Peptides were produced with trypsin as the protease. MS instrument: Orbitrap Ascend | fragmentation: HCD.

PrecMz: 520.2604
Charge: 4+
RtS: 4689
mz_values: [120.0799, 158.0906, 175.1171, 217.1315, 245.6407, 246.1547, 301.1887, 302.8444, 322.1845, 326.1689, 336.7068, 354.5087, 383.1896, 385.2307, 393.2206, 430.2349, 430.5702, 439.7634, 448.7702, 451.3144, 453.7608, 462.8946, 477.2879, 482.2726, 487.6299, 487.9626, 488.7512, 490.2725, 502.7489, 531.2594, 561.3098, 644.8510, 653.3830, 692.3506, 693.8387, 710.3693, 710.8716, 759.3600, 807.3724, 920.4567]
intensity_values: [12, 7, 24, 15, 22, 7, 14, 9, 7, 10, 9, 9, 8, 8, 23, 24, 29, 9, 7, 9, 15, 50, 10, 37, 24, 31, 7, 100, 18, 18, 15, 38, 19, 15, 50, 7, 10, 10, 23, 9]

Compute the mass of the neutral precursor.
2077.012 Da, obtained as 4 × (m/z − 1.00728).

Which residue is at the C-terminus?
Arginine (R)

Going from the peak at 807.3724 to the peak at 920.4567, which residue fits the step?
The spacing comes out at 113.0843. That corresponds to leucine or isoleucine (L/I), residue mass 113.0841.

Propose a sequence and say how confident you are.
[TMTpro]-RAS[Phospho]APHGPLDMAPFAR [firm, 99%]

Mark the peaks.
490.2725 is y4, 462.8946 is b10^3, 693.8387 is b10^2, 644.8510 is b10-H3PO4^2, 482.2726 is b7-H3PO4^2, 175.1171 is y1, 807.3724 is y7, 393.2206 is y3, 245.6407 is y4^2, 502.7489 is b6^2, 531.2594 is b7^2, 453.7608 is b6-H3PO4^2, 692.3506 is y6, 561.3098 is y5, 301.1887 is b3-H3PO4^2, 120.0799 is imm F, 759.3600 is b11^2, 326.1689 is int PLD, 710.8716 is b11-H3PO4^2+i, 336.7068 is b4-H3PO4^2, 920.4567 is y8, 354.5087 is b7^3, 383.1896 is int GPLD, 385.2307 is b5-H3PO4^2, 246.1547 is y2, 710.3693 is b11-H3PO4^2, 158.0906 is y1-NH3

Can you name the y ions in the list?
y1, y2, y3, y4, y5, y6, y7 and y8.